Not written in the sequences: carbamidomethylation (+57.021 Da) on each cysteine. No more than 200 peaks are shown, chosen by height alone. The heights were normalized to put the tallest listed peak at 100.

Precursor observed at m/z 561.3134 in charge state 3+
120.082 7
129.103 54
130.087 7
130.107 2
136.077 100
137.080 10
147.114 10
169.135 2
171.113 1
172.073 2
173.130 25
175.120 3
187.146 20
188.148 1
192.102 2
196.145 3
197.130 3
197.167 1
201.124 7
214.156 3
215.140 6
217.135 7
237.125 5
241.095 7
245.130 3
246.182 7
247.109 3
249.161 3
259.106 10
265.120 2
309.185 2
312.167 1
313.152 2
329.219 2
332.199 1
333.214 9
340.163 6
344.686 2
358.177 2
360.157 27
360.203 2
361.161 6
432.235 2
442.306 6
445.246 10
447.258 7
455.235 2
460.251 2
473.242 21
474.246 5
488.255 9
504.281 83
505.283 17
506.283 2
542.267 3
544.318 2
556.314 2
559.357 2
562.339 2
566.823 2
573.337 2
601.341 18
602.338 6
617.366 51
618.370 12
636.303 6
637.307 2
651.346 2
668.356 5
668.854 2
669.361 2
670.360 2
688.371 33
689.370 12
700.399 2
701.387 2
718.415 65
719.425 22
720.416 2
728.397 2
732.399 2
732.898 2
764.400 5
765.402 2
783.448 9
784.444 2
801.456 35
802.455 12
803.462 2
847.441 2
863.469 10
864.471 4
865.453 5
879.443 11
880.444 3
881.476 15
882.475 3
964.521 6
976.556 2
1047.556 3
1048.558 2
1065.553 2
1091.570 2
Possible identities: {"SLKPFDLYTIGNSVK": "99%"}
Calculated monoisotopic mass: 1680.9087 Da
Explained intensity: 87%
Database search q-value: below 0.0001
Measured neutral mass: 1680.918 Da
Residues whose order the peaks leave open: S1-L2, P4-F5
Marked peaks: 147.114 = y1; 246.182 = y2; 333.214 = y3; 447.258 = y4; 504.281 = y5; 617.366 = y6; 309.185 = y6++; 718.415 = y7; 881.476 = y8; 201.124 = b2; 329.219 = b3; 573.337 = b5; 688.371 = b6; 344.686 = b6++; 801.456 = b7; 964.521 = b8; 1065.553 = b9; 129.103 = y1-H2O; 130.087 = y1-NH3; 700.399 = y7-H2O; 701.387 = y7-NH3; 863.469 = y8-H2O; 432.235 = y8-H2O++; 976.556 = y9-H2O; 1091.570 = y10-H2O; 668.356 = y12-H2O++; 732.399 = y13-H2O++; 556.314 = b5-NH3; 670.360 = b6-H2O; 783.448 = b7-H2O; 1047.556 = b9-H2O; 173.130 = a2; 171.113 = IG internal; 172.073 = GN internal; 187.146 = TI-CO internal; 197.130 = TI-H2O internal; 215.140 = TI internal; 217.135 = PF-CO internal; 237.125 = YT-CO internal; 241.095 = GNS-H2O internal; 245.130 = PF internal; 247.109 = YT-H2O internal; 259.106 = GNS internal; 265.120 = YT internal; 360.157 = PFD internal; 473.242 = PFDL internal; 488.255 = KPFD internal; 636.303 = PFDLY internal; 120.082 = immonium F; 136.077 = immonium Y; 130.107 = y1-H2O M+1; 137.080 = immonium Y M+1; 188.148 = TI-CO internal M+1; 361.161 = PFD internal M+1; 474.246 = PFDL internal M+1; 505.283 = y5 M+1; 506.283 = y5 M+2; 618.370 = y6 M+1; 637.307 = PFDLY internal M+1; 668.854 = y12-H2O++ M+1; 669.361 = y12-H2O++ M+2; 689.370 = b6 M+1; 719.425 = y7 M+1; 732.898 = y13-H2O++ M+1; 802.455 = b7 M+1; 803.462 = b7 M+2; 864.471 = y8-H2O M+1; 882.475 = y8 M+1; 1048.558 = b9-H2O M+1

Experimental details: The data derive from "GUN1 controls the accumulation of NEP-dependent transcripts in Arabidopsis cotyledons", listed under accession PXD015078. This sample is of Arabidopsis thaliana origin. Recorded for this sample: strain: Col-0; genotype: wild type; material: seedlings (cotyledons); treatment: lincomycin; time: 6 days after sowing; extract: soluble protein fraction. The proteins had been digested by trypsin. Data acquired on Q Exactive.